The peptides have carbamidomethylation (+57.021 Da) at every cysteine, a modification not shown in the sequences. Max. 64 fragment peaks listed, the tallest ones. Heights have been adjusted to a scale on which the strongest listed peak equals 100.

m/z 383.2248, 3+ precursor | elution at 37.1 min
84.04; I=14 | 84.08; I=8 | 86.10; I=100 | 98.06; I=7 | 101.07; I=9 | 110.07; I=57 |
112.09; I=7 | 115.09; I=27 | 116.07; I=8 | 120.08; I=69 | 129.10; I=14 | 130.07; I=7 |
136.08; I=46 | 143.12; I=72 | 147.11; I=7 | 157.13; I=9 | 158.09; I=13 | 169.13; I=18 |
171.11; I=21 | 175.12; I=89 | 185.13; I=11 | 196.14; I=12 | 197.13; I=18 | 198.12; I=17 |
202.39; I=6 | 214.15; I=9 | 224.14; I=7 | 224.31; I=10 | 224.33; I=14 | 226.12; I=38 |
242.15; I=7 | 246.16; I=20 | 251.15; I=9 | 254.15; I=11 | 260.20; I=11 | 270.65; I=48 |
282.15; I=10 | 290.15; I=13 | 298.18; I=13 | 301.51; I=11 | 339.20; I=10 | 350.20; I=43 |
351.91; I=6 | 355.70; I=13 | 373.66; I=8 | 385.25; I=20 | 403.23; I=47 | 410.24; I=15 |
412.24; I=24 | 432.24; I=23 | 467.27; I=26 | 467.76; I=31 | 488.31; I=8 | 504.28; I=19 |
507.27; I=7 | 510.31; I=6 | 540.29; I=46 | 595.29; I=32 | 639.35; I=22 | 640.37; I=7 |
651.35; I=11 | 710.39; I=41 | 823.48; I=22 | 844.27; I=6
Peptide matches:
#1 VPQLAVHLDR: confident
PTMs: none
Elemental formula: C51H86N16O14
Error: +1.4 ppm
Intensity explained: 66%
Cleavages seen: 9 of 9
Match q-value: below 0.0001
Organism: Streptomyces peucetius
Observed mass: 1146.653 Da
Order not fixed by the main ion series: none
Fragment matches: 84.04 (imm. Q-NH3), 86.10 (imm. L/I), 101.07 (imm. Q), 110.07 (imm. H), 112.09 (imm. R-NH3), 143.12 (int. AV-CO), 157.13 (int. LA-CO), 158.09 (y1-NH3), 169.13 (a2), 171.11 (int. AV), 175.12 (y1), 185.13 (int. LA), 197.13 (b2), 198.12 (int. PQ-CO), 214.15 (int. QL-CO), 226.12 (int. PQ), 242.15 (int. QL), 251.15 (int. HL), 270.65 (y4 2+), 290.15 (y2), 339.20 (int. PQL), 350.20 (y9 3+), 355.70 (y6 2+), 403.23 (y3), 410.24 (int. PQLA), 412.24 (y7 2+), 467.27 (y8-H2O 2+), 467.76 (y8-NH3 2+), 540.29 (y4), 639.35 (y5), 710.39 (y6), 823.48 (y7)

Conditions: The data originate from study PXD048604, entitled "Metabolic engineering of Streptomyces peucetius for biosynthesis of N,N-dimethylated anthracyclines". Source species: Streptomyces peucetius subsp. caesius. Proteolysis: trypsin. Instrument: Q Exactive HF; fragmentation: HCD.